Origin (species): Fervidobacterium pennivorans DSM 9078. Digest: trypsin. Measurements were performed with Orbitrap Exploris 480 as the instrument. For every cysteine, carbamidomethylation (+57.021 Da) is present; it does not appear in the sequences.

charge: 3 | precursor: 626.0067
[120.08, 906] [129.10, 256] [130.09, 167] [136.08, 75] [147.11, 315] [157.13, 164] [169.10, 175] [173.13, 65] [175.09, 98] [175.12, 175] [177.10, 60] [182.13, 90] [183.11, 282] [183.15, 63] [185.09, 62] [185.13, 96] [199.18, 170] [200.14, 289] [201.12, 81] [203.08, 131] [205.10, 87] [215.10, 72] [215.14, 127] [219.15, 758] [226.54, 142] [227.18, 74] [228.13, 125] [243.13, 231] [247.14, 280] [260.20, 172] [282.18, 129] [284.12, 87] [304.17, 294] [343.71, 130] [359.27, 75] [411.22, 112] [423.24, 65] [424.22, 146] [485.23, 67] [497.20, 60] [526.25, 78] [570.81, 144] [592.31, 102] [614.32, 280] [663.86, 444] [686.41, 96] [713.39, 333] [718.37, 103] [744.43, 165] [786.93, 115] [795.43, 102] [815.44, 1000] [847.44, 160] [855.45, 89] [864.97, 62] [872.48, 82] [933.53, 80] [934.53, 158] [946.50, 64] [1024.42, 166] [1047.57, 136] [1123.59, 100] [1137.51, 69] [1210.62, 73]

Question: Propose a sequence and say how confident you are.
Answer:
* FVGFVVSPIEDGRGQIR 0.99

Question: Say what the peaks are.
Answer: y1 (175.12) | y6 (686.41) | y6^2 (343.71) | y10^2 (570.81) | y11^2 (614.32) | y12^2 (663.86) | y13^2 (713.39) | y14^2 (786.93) | y15^2 (815.44) | y16^2 (864.97) | b2 (247.14) | b3 (304.17) | y10-NH3 (1123.59) | y11-NH3 (1210.62) | a2 (219.15) | int GF-CO (177.10) | int SP (185.09) | int GF (205.10) | int IE-CO (215.14) | int IE (243.13) | F immonium (120.08)

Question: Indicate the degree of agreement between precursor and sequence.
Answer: The deviation from the calculated m/z of 626.0074 is -1.1 ppm.